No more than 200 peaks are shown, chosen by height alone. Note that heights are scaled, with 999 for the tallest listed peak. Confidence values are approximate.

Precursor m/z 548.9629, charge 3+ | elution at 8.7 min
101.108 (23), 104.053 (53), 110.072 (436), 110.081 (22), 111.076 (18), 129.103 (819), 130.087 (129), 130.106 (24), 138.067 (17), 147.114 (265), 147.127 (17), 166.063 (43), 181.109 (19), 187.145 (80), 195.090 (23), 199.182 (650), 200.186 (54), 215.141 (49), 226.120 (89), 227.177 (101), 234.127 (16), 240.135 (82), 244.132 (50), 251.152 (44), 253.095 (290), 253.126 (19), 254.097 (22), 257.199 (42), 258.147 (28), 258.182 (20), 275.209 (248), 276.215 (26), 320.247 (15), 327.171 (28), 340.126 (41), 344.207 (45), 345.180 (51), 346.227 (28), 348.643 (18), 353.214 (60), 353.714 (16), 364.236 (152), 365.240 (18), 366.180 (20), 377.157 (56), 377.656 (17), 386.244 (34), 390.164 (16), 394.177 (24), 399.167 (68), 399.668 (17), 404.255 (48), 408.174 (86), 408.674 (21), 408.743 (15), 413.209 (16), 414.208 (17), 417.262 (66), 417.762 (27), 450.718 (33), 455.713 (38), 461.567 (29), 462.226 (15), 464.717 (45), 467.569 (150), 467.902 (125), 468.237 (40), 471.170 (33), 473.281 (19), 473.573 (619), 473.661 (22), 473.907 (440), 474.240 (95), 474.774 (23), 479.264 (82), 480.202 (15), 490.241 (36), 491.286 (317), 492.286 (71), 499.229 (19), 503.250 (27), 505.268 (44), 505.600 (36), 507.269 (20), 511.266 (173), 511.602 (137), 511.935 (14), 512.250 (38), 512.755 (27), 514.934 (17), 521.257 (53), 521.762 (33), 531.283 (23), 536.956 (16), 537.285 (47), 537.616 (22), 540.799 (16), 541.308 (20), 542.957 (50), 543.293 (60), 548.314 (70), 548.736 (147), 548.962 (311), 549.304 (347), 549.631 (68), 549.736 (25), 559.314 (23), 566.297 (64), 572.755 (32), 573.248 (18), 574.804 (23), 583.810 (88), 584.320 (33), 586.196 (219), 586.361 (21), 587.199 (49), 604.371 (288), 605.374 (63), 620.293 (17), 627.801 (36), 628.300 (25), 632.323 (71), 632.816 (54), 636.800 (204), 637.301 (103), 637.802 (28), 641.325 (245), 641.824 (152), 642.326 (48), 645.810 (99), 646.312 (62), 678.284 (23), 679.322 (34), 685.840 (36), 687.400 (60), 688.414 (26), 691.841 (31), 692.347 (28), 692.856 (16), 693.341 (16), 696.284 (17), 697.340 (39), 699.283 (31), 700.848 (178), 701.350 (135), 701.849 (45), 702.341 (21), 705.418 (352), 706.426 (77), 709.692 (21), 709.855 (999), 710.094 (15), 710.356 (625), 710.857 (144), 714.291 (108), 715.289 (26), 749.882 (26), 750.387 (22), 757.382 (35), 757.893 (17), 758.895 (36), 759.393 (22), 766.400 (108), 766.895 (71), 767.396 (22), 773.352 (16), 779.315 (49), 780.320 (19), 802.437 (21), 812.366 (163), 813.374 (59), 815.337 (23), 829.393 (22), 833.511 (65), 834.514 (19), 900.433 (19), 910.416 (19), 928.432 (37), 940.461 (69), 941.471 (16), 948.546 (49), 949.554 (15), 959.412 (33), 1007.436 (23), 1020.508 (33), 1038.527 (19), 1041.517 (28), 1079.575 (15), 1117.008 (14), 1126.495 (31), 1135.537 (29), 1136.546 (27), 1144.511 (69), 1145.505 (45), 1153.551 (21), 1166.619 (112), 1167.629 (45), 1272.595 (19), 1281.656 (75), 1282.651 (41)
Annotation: 147.114 [y1 +K]; 275.209 [y2 +K]; 404.255 [y3 +E]; 491.286 [y4 +S]; 604.371 [y5 +I]; 705.418 [y6 +T]; 353.214 [y6++]; 833.511 [y7 +K]; 417.262 [y7++]; 948.546 [y8 +D]; 474.774 [y8++]; 1079.575 [y9 +M]; 1166.619 [y10 +S]; 583.810 [y10++]; 1281.656 [y11 +D]; 641.325 [y11++]; 709.855 [y12++ +H]; 473.573 [y12+++]; 766.400 [y13++ +I]; 511.266 [y13+++]; 227.177 [b2 +LI]; 364.236 [b3 +H]; 479.264 [b4 +D]; 240.135 [b4++]; 566.297 [b5 +S]; 697.340 [b6 +M]; 812.366 [b7 +D]; 940.461 [b8 +K]; 1041.517 [b9 +T]; 521.257 [b9++]; 685.840 [b12++ +ISE]; 749.882 [b13++ +K]; 129.103 [y1-H2O]; 130.087 [y1-NH3]; 257.199 [y2-H2O]; 258.182 [y2-NH3]; 386.244 [y3-H2O]; 473.281 [y4-H2O]; 586.361 [y5-H2O]; 687.400 [y6-H2O]; 344.207 [y6-H2O++]; 408.743 [y7-NH3++]; 531.283 [y9-H2O++]; 574.804 [y10-H2O++]; 632.323 [y11-H2O++]; 632.816 [y11-NH3++]; 700.848 [y12-H2O++]; 757.893 [y13-NH3++]; 346.227 [b3-H2O]; 679.322 [b6-H2O]; 462.226 [b8-NH3++]; 512.250 [b9-H2O++]; 199.182 [a2]; 542.957 [p-H2O+++]; 543.293 [p-NH3+++]; 548.962 [p+++]; 187.145 [int. TI-CO]; 215.141 [int. TI]; 244.132 [int. DK]; 251.152 [int. IH]; 253.095 [int. HD]; 258.147 [int. EK]; 327.171 [int. DKT-H2O]; 340.126 [int. HDS]; 345.180 [int. DKT]; 366.180 [int. IHD]; 471.170 [int. HDSM]; 101.108 [imm K]; 104.053 [imm M]; 110.072 [imm H]; 111.076 [imm H isotope]; 130.106 [y1-H2O isotope]; 200.186 [a2 isotope]; 254.097 [int. HD isotope]; 276.215 [y2 isotope]; 353.714 [y6++ isotope]; 365.240 [b3 isotope]; 417.762 [y7++ isotope]; 473.907 [y12+++ isotope]; 474.240 [y12+++ 2nd isotope]; 492.286 [y4 isotope]; 511.602 [y13+++ isotope]; 511.935 [y13+++ 2nd isotope]; 512.755 [b9-H2O++ isotope]; 521.762 [b9++ isotope]; 605.374 [y5 isotope]; 641.824 [y11++ isotope]; 642.326 [y11++ 2nd isotope]; 701.350 [y12-H2O++ isotope]; 701.849 [y12-H2O++ 2nd isotope]; 706.426 [y6 isotope]; 710.356 [y12++ isotope]; 710.857 [y12++ 2nd isotope]; 750.387 [b13++ isotope]; 766.895 [y13++ isotope]; 767.396 [y13++ 2nd isotope]; 813.374 [b7 isotope]; 834.514 [y7 isotope]; 941.471 [b8 isotope]; 949.554 [y8 isotope]; 1167.629 [y10 isotope]; 1282.651 [y11 isotope]
Proposed peptide: LIHDSMDKTISEKK (secure, 99%)
Mods: none | Chemical formula: C70H121N19O24S | Mass error: +7.1 ppm | Protein: isocitrate dehydrogenase (NADP(+)) (C3Y92_12950, A0A4P6HM41) | Measured neutral mass: 1643.867 Da | Order taken from the database: none

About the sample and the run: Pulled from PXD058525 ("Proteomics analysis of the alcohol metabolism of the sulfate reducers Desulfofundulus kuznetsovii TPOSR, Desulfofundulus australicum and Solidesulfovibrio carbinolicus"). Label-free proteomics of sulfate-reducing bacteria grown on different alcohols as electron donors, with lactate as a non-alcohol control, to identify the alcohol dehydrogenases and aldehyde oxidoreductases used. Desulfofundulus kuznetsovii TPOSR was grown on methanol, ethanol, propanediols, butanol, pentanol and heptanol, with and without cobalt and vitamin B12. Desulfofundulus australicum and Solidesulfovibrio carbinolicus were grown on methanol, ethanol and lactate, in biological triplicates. Sample conditions: material: cells; genotype: wild type; treatment: electron donor: ethanol; dose: 20 mM; medium: sulfate basal medium with cobalt and vitamin B12; time: mid-exponential phase. The protein sample was treated with trypsin for digestion. Setup: Orbitrap Exploris 480, HCD.